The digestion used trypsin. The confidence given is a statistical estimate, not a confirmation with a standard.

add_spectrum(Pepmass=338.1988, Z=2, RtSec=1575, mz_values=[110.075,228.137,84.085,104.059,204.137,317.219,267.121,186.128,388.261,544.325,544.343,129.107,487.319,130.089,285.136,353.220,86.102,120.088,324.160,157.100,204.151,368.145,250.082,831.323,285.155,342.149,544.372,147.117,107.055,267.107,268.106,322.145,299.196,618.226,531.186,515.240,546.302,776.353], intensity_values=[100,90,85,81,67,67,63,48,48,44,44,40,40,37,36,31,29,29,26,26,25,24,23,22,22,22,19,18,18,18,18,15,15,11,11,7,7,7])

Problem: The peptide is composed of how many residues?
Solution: The peptide has 7 residues.

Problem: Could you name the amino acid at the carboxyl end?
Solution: K, lysine.

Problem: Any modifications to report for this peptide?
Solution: None to report.

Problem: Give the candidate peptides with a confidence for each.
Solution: MGVALGK
Conf.: very strong, 99%

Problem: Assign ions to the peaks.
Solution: 130.09 y1-NH3 | 204.14 y2 | 317.22 y3 | 388.26 y4 | 487.32 y5 | 544.34 y6